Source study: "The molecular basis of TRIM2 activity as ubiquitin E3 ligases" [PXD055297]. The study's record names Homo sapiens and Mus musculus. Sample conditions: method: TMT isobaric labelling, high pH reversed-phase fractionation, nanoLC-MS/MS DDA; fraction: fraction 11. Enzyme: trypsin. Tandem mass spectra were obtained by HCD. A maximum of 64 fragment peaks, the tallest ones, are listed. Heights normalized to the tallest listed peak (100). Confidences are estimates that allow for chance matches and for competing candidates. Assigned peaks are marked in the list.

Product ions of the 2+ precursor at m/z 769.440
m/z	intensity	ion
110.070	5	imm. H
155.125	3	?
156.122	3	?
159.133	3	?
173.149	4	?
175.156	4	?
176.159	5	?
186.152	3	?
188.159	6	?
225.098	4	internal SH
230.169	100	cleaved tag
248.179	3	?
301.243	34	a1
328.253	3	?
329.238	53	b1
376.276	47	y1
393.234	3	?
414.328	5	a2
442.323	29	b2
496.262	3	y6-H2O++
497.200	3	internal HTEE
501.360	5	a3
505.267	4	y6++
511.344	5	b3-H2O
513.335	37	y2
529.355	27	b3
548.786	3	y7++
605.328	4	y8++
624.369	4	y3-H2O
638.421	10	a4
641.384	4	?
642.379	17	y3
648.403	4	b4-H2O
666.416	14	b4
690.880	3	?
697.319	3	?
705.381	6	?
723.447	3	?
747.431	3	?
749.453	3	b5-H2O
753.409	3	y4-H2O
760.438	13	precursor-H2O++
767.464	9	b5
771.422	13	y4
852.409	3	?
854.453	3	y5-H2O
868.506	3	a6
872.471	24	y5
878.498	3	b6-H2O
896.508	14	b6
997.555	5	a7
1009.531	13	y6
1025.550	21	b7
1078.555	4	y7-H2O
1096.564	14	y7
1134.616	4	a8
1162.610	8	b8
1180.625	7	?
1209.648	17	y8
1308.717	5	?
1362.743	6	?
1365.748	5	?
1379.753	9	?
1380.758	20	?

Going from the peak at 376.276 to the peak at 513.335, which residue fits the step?
It works out to 137.059, which fits histidine (H) (residue mass 137.059).

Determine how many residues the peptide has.
A total of 9 residues.

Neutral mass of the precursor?
By the relation M = (m/z − 1.00728) × 2, M is 1536.865 Da.

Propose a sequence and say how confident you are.
(tmt)-VLSHTEEHK(tmt) (prob. 0.99)

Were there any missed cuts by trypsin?
There are none.

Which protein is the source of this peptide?
Very-long-chain (3R)-3-hydroxyacyl-CoA dehydratase 2 (Hacd2, Q9D3B1, Mus musculus), residues 243 to 251.

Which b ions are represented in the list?
b1, b2, b3, b4, b5, b6, b7 and b8.